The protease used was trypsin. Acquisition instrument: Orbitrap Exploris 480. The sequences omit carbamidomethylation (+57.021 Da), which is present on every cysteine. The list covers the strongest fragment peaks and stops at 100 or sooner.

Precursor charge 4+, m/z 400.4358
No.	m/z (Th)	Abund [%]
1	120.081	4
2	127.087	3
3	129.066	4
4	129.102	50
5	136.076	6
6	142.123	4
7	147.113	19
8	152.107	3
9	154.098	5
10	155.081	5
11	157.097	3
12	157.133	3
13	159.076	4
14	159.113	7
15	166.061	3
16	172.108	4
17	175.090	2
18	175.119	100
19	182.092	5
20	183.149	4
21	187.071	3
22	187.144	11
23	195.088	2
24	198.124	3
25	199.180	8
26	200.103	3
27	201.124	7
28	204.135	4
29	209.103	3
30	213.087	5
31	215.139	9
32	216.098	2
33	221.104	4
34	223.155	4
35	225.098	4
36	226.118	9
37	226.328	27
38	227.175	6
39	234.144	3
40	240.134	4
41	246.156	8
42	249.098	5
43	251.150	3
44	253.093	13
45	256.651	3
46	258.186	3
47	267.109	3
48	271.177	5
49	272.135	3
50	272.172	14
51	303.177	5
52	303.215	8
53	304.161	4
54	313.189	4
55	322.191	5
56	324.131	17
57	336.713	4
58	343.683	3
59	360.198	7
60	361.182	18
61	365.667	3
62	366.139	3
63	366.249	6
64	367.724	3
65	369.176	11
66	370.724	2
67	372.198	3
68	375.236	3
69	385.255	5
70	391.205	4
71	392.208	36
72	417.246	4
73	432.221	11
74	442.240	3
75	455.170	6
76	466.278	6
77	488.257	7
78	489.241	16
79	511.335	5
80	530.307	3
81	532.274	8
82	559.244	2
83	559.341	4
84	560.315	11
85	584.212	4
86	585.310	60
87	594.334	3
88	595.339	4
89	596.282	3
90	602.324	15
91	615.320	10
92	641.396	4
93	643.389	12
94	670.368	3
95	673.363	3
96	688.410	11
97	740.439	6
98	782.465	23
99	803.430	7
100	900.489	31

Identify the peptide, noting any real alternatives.
DHAMEDPDKKGEAR - 0.99

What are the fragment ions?
- 175.12: y1
- 225.10: a2
- 246.16: y2
- 253.09: b2
- 324.13: b3
- 432.22: y4
- 442.24: y8-NH3^2
- 455.17: b4
- 560.32: y5
- 584.21: b5
- 688.41: y6
- 803.43: y7
- 900.49: y8

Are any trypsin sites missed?
The number of missed sites is 2: after K9 and K10.

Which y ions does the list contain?
y1, y2, y4, y5, y6, y7 and y8.

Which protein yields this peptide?
(E3-independent) E2 ubiquitin-conjugating enzyme (Ube2o, A0A8I6A0W6), residues 407 to 420.